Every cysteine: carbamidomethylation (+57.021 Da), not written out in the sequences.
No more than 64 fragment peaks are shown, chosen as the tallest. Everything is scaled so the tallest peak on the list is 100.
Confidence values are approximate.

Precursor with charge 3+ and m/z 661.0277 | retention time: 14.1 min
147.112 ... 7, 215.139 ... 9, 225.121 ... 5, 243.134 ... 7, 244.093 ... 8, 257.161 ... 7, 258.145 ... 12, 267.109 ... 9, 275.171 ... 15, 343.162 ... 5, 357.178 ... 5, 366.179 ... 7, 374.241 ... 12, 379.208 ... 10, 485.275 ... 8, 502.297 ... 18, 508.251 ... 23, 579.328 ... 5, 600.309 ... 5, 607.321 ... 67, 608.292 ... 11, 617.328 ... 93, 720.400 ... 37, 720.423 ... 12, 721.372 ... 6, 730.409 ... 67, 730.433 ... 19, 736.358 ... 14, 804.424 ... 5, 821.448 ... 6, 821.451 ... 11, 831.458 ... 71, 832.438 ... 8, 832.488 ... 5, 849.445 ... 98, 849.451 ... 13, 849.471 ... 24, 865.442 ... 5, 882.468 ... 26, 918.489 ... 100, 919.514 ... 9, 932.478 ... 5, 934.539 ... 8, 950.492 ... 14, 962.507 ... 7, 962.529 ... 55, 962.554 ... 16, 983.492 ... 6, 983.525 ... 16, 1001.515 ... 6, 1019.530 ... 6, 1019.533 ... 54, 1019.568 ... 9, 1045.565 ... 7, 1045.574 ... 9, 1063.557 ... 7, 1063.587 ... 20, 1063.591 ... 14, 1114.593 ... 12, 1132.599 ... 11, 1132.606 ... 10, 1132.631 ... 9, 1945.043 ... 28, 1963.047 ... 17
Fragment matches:
147.112: y(1)
275.171: y(2)
374.241: y(3)
502.297: y(4)
617.328: y(5)
730.409: y(6)
831.458: y(7)
918.489: y(8)
1019.533: y(9)
1132.631: y(10)
379.208: b(3)
508.251: b(4)
607.321: b(5)
720.400: b(6)
849.445: b(7)
962.529: b(8)
1063.587: b(9)
804.424: b(14)^2
257.161: y(2)-H2O
258.145: y(2)-NH3
485.275: y(4)-NH3
1001.515: y(9)-H2O
225.121: b(2)-NH3
1045.565: b(9)-H2O
1132.599: b(10)-H2O
579.328: a(5)
821.451: a(7)
934.539: a(8)
215.139: int(LT)
243.134: int(IE)
244.093: int(DQ)
267.109: int(HE)
343.162: int(DQV)
357.178: int(IDQ)
366.179: int(HEV)
What it could be:
1) LQHEVIELTSTIDQVQK	firm
Mods: none
Calculated mass: 1980.0528 Da
Error: +4.3 ppm
Measured neutral mass: 1980.061 Da
Residues the ladder does not order: L1-H3

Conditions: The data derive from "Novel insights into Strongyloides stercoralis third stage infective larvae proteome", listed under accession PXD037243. Species sampled: Strongyloides stercoralis. Conditions of this sample: material: infective third-stage larvae (iL3); time: 3 days agar plate culture; extract: RapiGest SF in TEAB lysate, tryptic digest. Protein digestion was performed with trypsin. Data acquired on TripleTOF 5600.